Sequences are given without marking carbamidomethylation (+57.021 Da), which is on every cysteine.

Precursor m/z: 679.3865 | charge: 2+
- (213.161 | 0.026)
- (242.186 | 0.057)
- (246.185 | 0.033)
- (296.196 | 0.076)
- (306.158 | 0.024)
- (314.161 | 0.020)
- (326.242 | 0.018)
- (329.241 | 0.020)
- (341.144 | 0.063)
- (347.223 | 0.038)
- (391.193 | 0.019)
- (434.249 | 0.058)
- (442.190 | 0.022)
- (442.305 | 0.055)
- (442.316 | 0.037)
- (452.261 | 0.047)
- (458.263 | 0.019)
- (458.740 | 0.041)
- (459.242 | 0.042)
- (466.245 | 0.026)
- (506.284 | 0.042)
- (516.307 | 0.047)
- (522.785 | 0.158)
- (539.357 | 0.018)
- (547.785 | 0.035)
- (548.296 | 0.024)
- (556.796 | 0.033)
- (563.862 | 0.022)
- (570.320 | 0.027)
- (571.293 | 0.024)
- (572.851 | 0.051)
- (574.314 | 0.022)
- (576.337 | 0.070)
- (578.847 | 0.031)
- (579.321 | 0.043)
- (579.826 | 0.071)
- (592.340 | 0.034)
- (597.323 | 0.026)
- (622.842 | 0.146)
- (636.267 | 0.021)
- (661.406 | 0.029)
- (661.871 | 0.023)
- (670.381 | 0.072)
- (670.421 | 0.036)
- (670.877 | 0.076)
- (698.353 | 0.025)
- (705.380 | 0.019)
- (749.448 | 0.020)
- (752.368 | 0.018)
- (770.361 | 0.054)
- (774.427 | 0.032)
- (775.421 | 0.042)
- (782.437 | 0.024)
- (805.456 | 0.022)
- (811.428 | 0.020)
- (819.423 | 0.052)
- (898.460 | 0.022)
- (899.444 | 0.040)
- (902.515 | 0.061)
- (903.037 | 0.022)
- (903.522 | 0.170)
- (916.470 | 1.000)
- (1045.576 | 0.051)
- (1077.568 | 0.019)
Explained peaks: 246.185 (y2 +VK) | 347.223 (y3 +T) | 576.337 (y5 +TQ) | 705.380 (y6 +E) | 819.423 (y7 +N) | 916.470 (y8 +P) | 458.740 (y8(2+)) | 522.785 (y9(2+) +K) | 579.321 (y10(2+) +L) | 622.842 (y11(2+) +S) | 442.305 (b4) | 539.357 (b5 +P) | 782.437 (b7 +NE) | 506.284 (b9(2+) +TQ) | 556.796 (b10(2+) +T) | 458.263 (y4-NH3) | 898.460 (y8-H2O) | 899.444 (y8-NH3) | 570.320 (y10-H2O(2+)) | 296.196 (b3-H2O) | 547.785 (b10-H2O(2+)) | 548.296 (b10-NH3(2+)) | 597.323 (b11-H2O(2+)) | 670.381 (parent-H2O(2+)) | 670.877 (parent-NH3(2+)) | 242.186 (int. LK) | 341.144 (int. PNE) | 442.190 (int. PNET) | 459.242 (y8(2+) M+1)
Candidates:
  ISLKPNETQTVK (99%)
Modifications: none | Elemental formula: C59H104N16O20 | Mass error: -2.1 ppm | Explained intensity: 65% | Bonds covered: 9 of 11 | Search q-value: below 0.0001 | Measured neutral mass: 1356.758 Da

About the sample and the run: Species of origin: Flavobacterium sp. F52. Protein cleavage by trypsin. Instrument | Orbitrap Fusion.